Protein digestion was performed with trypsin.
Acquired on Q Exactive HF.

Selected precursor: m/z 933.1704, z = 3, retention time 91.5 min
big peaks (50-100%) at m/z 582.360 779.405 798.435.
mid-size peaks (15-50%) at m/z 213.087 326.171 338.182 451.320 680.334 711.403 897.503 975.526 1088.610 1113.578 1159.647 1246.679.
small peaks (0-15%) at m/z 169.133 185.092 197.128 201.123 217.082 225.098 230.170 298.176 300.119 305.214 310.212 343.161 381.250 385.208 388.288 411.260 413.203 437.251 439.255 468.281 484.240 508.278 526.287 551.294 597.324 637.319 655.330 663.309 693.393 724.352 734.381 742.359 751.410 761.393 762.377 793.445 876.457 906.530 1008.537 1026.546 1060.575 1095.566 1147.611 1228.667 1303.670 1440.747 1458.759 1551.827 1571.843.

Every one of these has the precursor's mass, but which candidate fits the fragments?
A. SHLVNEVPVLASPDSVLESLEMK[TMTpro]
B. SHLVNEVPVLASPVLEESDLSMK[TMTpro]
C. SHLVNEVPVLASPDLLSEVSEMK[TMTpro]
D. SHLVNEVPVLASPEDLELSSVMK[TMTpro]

SHLVNEVPVLASPDLLSEVSEMK[TMTpro], option C.

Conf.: 99%
Ion assignments:
y1 451.320
y2 582.360
y3 711.403
y4 798.435
y5 897.503
y6 1026.546
y7 1113.578
y11 1551.827
b2 225.098
b3 338.182
b4 437.251
b5 551.294
b6 680.334
b7 779.405
b8 876.457
b9 975.526
b10 1088.610
b11 1159.647
b12 1246.679
b14 1458.759
b15 1571.843
y3-H2O 693.393
y6-H2O 1008.537
y7-H2O 1095.566
b6-NH3 663.309
b7-H2O 761.393
b7-NH3 762.377
b12-H2O 1228.667
b14-H2O 1440.747
a7 751.410
internal VP-CO 169.133
internal SP 185.092
internal VP 197.128
internal LS 201.123
internal PD 213.087
internal SE 217.082
internal SPD 300.119
internal PVL 310.212
internal EVP 326.171
internal VNE 343.161
internal PVLA 381.250
internal SPDL 413.203
internal PDLL 439.255
internal PVLAS 468.281
internal PDLLS 526.287
internal PDLLSE 655.330
cleaved tag 305.214